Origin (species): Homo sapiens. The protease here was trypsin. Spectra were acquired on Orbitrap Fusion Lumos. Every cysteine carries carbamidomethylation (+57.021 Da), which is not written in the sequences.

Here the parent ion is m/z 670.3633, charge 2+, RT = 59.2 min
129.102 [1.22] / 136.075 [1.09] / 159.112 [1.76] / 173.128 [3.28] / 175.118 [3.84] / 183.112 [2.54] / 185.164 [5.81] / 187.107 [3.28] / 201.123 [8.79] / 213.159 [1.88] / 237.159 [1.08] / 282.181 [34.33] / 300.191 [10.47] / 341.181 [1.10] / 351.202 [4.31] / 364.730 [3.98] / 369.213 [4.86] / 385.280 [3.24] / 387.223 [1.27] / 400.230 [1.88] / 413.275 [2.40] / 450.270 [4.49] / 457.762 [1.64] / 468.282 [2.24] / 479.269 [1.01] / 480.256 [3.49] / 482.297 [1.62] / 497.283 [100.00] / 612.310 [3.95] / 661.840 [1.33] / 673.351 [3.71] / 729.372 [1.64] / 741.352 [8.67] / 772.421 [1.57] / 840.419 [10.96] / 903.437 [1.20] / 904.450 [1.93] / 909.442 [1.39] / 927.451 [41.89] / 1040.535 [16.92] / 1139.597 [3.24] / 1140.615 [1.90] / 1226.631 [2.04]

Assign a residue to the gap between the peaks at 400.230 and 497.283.
Between the peaks lies a gap of 97.053, matching proline (P), for which the residue mass is 97.053.

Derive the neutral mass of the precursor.
Applying (m/z − 1.00728) × 2 yields 1338.712 Da.

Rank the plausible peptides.
1) LSVISVEDPPQR 0.99

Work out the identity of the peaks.
175.12 -> y1, 400.23 -> y3, 497.28 -> y4, 612.31 -> y5, 741.35 -> y6, 840.42 -> y7, 927.45 -> y8, 1040.54 -> y9, 1139.60 -> y10, 1226.63 -> y11, 201.12 -> b2, 300.19 -> b3, 413.28 -> b4, 479.27 -> y4-H2O, 480.26 -> y4-NH3, 909.44 -> y8-H2O, 183.11 -> b2-H2O, 282.18 -> b3-H2O, 482.30 -> b5-H2O, 173.13 -> a2, 385.28 -> a4, 159.11 -> SV-CO internal, 185.16 -> VI-CO internal, 187.11 -> SV internal, 213.16 -> VI internal, 387.22 -> SVIS internal

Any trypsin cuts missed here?
None were missed.